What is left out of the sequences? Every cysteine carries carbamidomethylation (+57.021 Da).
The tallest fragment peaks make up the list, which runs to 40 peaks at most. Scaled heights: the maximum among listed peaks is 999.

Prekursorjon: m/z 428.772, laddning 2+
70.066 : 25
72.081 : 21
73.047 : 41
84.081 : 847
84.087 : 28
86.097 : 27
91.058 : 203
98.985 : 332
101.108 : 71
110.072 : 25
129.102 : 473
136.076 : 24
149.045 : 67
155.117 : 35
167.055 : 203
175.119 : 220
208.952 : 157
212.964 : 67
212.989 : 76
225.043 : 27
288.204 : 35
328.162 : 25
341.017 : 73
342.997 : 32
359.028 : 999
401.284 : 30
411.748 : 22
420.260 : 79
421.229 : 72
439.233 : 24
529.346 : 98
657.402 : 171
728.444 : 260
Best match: KAQQLIR
Conf.: 0.99
Other contenders: -
Modified residues: none | Elemental formula: C37H69N13O10 | Calculated mass: 855.5290 Da | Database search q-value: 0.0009 | Observed mass: 855.529 Da | Residues whose order the peaks leave open: none
Assignments:
- 84.081: imm(K-NH3)
- 86.097: imm(L/I)
- 101.108: a1
- 175.119: y1
- 288.204: y2
- 328.162: internal-AQQ
- 401.284: y3
- 420.260: precursor-NH3^2+
- 439.233: b4-NH3
- 529.346: y4
- 657.402: y5
- 728.444: y6

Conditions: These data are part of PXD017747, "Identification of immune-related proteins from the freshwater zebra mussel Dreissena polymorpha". Source species: Dreissena polymorpha. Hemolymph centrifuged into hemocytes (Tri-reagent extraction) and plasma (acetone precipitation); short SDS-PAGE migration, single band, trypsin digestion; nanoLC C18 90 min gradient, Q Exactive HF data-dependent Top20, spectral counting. Proteolysis: trypsin. The spectra were recorded on Q Exactive HF.